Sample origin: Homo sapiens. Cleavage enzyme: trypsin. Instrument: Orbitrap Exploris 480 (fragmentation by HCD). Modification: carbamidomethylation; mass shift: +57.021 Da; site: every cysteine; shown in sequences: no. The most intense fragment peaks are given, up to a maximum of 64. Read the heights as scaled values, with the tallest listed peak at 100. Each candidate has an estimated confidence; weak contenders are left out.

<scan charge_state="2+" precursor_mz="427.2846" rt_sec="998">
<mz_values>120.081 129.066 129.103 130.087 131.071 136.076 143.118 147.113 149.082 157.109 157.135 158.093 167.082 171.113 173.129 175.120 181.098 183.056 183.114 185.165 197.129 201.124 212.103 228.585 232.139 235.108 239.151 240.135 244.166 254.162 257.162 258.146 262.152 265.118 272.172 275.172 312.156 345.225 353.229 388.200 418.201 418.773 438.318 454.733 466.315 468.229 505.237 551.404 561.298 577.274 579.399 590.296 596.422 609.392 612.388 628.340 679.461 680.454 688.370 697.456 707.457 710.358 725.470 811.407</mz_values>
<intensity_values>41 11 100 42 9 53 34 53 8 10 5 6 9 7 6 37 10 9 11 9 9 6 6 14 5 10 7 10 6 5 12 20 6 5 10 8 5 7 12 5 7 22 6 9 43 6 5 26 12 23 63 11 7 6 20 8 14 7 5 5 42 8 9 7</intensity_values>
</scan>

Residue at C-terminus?
K, that is, lysine.

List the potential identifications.
RPVLLQK, almost certain

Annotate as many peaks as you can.
y1-H2O+ 129.10; y1-NH3+ 130.09; y1+ 147.11; b2+ 254.16; y2-H2O+ 257.16; y2-NH3+ 258.15; y2+ 275.17; b6-H2O++ 345.23; b3+ 353.23; prec-NH3++ 418.77; a4+ 438.32; b4+ 466.32; a5+ 551.40; b5+ 579.40; a6+ 679.46; y6+ 697.46; b6+ 707.46

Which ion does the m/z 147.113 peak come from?
Peak at m/z 147.113, assigned y1+: the last residue (K), charge 1+.